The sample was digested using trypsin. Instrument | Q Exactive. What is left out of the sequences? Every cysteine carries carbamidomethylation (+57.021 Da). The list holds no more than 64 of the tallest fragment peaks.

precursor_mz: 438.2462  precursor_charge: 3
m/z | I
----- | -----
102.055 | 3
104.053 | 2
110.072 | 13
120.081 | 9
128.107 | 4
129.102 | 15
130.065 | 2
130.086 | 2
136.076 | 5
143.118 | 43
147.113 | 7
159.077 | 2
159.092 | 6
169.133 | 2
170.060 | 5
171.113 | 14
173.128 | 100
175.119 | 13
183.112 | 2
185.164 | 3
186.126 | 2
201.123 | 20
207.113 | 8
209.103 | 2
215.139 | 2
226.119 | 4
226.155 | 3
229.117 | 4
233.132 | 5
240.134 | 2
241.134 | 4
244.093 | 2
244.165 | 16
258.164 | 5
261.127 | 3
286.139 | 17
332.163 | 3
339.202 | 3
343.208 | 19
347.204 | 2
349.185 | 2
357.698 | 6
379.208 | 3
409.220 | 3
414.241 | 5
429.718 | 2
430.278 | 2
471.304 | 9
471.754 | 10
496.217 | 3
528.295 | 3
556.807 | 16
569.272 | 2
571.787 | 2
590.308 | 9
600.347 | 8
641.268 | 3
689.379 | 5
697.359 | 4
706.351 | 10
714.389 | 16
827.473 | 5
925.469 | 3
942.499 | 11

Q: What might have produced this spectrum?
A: SLGIDLNEKPAR
Chance of being right: 0.99

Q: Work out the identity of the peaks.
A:
102.055: imm E
143.118: int. LG-CO
171.113: int. LG
173.128: a2
175.119: y1
183.112: b2-H2O
201.123: b2
226.155: int. KP
229.117: int. ID
240.134: b3-H2O
244.093: int. NE
286.139: int. GID
343.208: y3
349.185: y6-NH3^2+
357.698: y6^2+
414.241: y7^2+
471.304: y4
471.754: y8^2+
528.295: y9^2+
556.807: y10^2+
600.347: y5
697.359: y6-NH3
714.389: y6
827.473: y7
925.469: y8-NH3
942.499: y8

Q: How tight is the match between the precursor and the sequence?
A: Compared with the calculated m/z (438.2455), the error amounts to +1.6 ppm.

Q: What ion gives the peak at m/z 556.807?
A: m/z 556.807 is assigned as y10^2+, that is, the last 10 residues (GIDLNEKPAR), charge 2+.